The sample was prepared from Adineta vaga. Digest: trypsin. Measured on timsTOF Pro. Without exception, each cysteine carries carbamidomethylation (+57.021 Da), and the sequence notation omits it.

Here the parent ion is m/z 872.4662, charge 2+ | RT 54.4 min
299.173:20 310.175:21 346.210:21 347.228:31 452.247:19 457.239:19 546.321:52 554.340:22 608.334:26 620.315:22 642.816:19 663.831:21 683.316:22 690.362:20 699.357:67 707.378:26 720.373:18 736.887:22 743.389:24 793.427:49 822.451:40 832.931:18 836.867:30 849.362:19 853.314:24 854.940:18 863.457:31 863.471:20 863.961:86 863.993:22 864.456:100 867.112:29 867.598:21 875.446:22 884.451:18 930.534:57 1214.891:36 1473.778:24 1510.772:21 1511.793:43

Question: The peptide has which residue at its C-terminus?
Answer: Lysine, K.

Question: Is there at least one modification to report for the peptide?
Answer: No reportable modification.

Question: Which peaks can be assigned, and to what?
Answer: [(347.228, "y3 +LSK"), (546.321, "y5 +QA"), (930.534, "y8 +LRD"), (736.887, "y13²⁺"), (793.427, "y14²⁺ +L"), (457.239, "b5"), (699.357, "b7 +LE"), (663.831, "b12²⁺"), (1510.772, "b14 +AL"), (863.457, "precursor-H2O²⁺"), (299.173, "int. LGQ")]

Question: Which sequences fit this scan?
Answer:
  GTLGQLEDLRDQALSK (prob. 0.99)